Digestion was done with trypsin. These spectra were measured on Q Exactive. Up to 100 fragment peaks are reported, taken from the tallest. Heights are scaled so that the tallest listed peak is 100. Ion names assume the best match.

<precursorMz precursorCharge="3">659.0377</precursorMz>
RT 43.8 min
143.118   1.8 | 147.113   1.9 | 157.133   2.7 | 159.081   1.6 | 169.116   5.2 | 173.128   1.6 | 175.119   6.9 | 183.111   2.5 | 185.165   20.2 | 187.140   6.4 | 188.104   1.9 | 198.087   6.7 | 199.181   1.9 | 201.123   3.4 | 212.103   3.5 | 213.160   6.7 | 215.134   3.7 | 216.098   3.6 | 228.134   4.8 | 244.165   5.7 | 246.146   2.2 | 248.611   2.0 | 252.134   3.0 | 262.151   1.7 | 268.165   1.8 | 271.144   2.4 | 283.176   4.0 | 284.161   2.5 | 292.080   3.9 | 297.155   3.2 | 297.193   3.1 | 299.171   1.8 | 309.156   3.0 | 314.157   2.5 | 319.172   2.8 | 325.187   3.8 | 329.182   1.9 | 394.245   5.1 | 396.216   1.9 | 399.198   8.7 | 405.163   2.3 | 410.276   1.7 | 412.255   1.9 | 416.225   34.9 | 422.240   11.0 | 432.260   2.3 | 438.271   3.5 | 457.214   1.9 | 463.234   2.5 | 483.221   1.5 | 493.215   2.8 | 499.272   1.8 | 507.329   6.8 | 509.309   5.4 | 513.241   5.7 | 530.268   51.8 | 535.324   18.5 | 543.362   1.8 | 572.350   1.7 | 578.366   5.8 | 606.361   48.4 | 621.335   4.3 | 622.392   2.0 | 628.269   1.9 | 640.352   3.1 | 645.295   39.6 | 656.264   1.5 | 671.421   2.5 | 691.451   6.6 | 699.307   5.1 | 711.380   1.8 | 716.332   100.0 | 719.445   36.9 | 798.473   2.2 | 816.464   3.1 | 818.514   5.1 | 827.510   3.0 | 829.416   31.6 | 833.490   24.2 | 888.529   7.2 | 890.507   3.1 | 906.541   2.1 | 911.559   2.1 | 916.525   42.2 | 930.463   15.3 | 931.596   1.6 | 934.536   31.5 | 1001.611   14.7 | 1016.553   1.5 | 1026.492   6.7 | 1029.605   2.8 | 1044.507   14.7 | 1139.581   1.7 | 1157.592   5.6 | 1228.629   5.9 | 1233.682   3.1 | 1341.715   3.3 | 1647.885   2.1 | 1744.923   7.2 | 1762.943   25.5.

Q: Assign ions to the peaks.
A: 716.332: y7 | 530.268: y5 | 645.295: y6 | 416.225: y4 | 829.416: y8 | 1762.943: y18 | 185.165: a2 | 535.324: internal PPGGLL | 930.463: y9 | 1044.507: y10 | 422.240: internal PPGGL | 399.198: y4-17 | 1744.923: y18-18 | 175.119: y1 | 198.087: internal NT-18 | 1026.492: y10-18 | 213.160: b2 | 1228.629: y12 | 513.241: y5-17 | 1157.592: y11 | 509.309: internal PGGLLA | 818.514: b9 | 699.307: y7-17 | 228.134: internal LN | 325.187: internal PGGL | 216.098: internal NT | 438.271: internal PGGLL | 212.103: internal NP | 1341.715: y13 | 252.134: internal PPG | 309.156: internal PPGG | 319.172: y3 | 1647.885: y17-18 | 188.104: internal NT-28 | 412.255: internal LALN | 628.269: y6-17 | 329.182: internal LNT | 299.171: internal ALN | 262.151: y2 | 1139.581: y11-18 | 931.596: b10

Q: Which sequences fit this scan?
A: VIPPGGLLALNTLADNPGSR - confident, 99%